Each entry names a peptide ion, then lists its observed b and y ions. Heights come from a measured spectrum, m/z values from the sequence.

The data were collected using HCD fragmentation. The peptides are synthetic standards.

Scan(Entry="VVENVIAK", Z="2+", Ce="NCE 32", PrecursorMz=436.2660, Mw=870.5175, masses=[147.113, 199.144, 218.150, 328.187, 331.234, 386.732, 430.302, 442.230, 541.298, 544.345, 673.388, 772.456], heights=[11.0, 33.0, 29.0, 1.0, 32.0, 2.0, 9.0, 19.0, 2.0, 20.0, 100.0, 40.0], ion=["y1", "b2", "y2", "b3", "y3", "y7^2", "y4", "b4", "b5", "y5", "y6", "y7"])

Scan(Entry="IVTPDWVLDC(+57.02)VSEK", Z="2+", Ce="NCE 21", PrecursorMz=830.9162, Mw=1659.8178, masses=[147.113, 213.160, 314.207, 363.187, 526.287, 622.286, 674.316, 712.366, 724.840, 737.313, 774.374, 811.435, 850.398, 924.519, 949.466, 1135.545, 1250.572, 1298.645, 1347.625, 1448.673], heights=[4.0, 30.0, 35.0, 4.0, 2.0, 4.0, 82.0, 5.0, 100.0, 7.0, 3.0, 5.0, 12.0, 2.0, 8.0, 4.0, 2.0, 1.0, 38.0, 15.0], ion=["y1", "b2", "b3", "y3", "b5", "y5", "y11^2", "b6", "y12^2", "y6", "y13^2", "b7", "y7", "b8", "y8", "y9", "y10", "b11", "y11", "y12"])

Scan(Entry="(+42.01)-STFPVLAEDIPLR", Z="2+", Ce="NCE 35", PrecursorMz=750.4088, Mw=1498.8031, masses=[175.119, 231.098, 378.166, 385.256, 475.219, 498.340, 561.830, 574.287, 613.367, 635.364, 687.371, 742.409, 813.446, 926.531, 1025.599, 1122.652, 1269.720], heights=[8.0, 5.0, 15.0, 31.0, 10.0, 48.0, 8.0, 4.0, 12.0, 1.0, 1.0, 17.0, 41.0, 44.0, 15.0, 100.0, 2.0], ion=["y1", "b2", "b3", "y3", "b4", "y4", "y10^2", "b5", "y5", "y11^2", "b6", "y6", "y7", "y8", "y9", "y10", "y11"])

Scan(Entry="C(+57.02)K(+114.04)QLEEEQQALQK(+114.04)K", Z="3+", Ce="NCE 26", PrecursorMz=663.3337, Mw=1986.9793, masses=[147.113, 389.251, 403.176, 415.248, 516.227, 517.309, 531.234, 543.799, 580.256, 608.320, 630.393, 644.318, 672.841, 679.804, 701.430, 729.383, 736.346, 773.361, 793.413, 800.375, 829.489, 902.404, 957.548, 1031.446, 1159.505], heights=[19.0, 33.0, 11.0, 8.0, 20.0, 33.0, 18.0, 7.0, 20.0, 7.0, 68.0, 58.0, 17.0, 33.0, 100.0, 10.0, 7.0, 25.0, 10.0, 7.0, 52.0, 25.0, 9.0, 30.0, 19.0], ion=["y1", "y2", "b2", "y6^2", "b7^2", "y3", "b3", "y8^2", "b8^2", "y9^2", "y4", "b4", "y10^2", "b10^2", "y5", "y11^2", "b11^2", "b5", "y12^2", "b12^2", "y6", "b6", "y7", "b7", "b8"])

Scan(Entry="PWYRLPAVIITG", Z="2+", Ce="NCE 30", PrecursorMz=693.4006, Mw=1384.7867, masses=[177.087, 284.139, 290.171, 403.255, 407.224, 442.742, 447.203, 492.277, 548.819, 573.361, 603.304, 605.361, 655.885, 716.388, 884.478, 983.546, 1096.630, 1102.662, 1209.714, 1288.741], heights=[54.0, 9.0, 15.0, 1.0, 2.0, 28.0, 1.0, 100.0, 58.0, 6.0, 5.0, 4.0, 5.0, 7.0, 20.0, 96.0, 89.0, 4.0, 18.0, 1.0], ion=["y2", "b2", "y3", "y4", "b6^2", "b7^2", "b3", "b8^2", "b9^2", "y6", "b4", "b10^2", "b11^2", "b5", "b7", "b8", "b9", "y10", "b10", "y11"])

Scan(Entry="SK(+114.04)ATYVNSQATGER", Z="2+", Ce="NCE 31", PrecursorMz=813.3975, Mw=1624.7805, masses=[175.119, 330.177, 361.183, 401.214, 462.231, 502.262, 533.268, 661.326, 665.325, 748.358, 764.394, 769.882, 862.401, 878.437, 961.470, 1124.533, 1164.564, 1225.581, 1296.618], heights=[8.0, 27.0, 10.0, 32.0, 11.0, 10.0, 15.0, 9.0, 12.0, 26.0, 14.0, 3.0, 77.0, 2.0, 63.0, 64.0, 2.0, 82.0, 100.0], ion=["y1", "b2", "y3", "b3", "y4", "b4", "y5", "y6", "b5", "y7", "b6", "y13^2", "y8", "b7", "y9", "y10", "b10", "y11", "y12"])

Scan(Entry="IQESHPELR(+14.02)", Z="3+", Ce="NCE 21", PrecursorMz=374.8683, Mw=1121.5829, masses=[189.135, 242.150, 264.661, 298.145, 302.219, 333.190, 376.706, 431.261, 441.227, 505.257, 528.314, 595.283, 665.373, 752.405], heights=[3.0, 14.0, 27.0, 4.0, 9.0, 12.0, 16.0, 4.0, 74.0, 100.0, 50.0, 4.0, 4.0, 5.0], ion=["y1", "b2", "y4^2", "b5^2", "y2", "y5^2", "y6^2", "y3", "y7^2", "y8^2", "y4", "b5", "y5", "y6"])